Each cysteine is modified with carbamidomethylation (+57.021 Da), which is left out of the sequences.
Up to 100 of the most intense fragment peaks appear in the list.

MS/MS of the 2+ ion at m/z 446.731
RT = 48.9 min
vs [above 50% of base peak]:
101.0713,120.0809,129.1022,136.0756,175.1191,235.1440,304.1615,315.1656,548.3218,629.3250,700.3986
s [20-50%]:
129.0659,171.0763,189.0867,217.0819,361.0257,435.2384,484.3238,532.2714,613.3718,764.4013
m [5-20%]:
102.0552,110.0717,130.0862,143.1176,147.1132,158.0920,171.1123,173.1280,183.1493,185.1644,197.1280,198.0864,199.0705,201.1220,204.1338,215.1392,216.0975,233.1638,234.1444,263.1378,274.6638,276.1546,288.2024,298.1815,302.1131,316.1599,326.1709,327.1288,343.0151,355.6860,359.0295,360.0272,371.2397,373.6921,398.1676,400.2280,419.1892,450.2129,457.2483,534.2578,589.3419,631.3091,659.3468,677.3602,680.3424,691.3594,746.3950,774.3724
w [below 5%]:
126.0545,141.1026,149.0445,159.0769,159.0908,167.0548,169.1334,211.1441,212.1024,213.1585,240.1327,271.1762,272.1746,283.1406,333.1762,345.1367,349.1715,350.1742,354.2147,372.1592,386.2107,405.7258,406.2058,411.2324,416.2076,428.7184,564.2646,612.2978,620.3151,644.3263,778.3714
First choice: GASEIM[Oxidation]LR
Match confidence: 99%
Formula: C36H65N11O13S
Monoisotopic mass: 891.4484 Da
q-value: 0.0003
From protein: Plasma membrane calcium-transporting ATPase 4 (Atp2b4, Q6Q477)
Position in protein: 593-600
Taxon: Mus musculus
Assignments: a2+ 101.0713, E immonium 102.0552, b2+ 129.0659, y1-NH3+ 158.0920, y1+ 175.1191, b3-H2O+ 198.0864, b3+ 216.0975, y2-NH3+ 271.1762, y4++ 274.6638, y2+ 288.2024, b4-H2O+ 327.1288, b4+ 345.1367, y3-CH4SO+ 371.2397, y6-H2O++ 373.6921, y3+ 435.2384, y4-CH4SO+ 484.3238, y4+ 548.3218, y5-H2O+ 659.3468, y5+ 677.3602, y6-CH4SO+ 700.3986, y6-H2O+ 746.3950, y6+ 764.4013

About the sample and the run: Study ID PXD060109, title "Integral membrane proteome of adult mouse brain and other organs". The sample originates from Mus musculus. Sample details: genotype: wild type; material: bladder; extract: integral membrane fraction (carbonate-extracted); time: adult. Digestion enzyme: trypsin.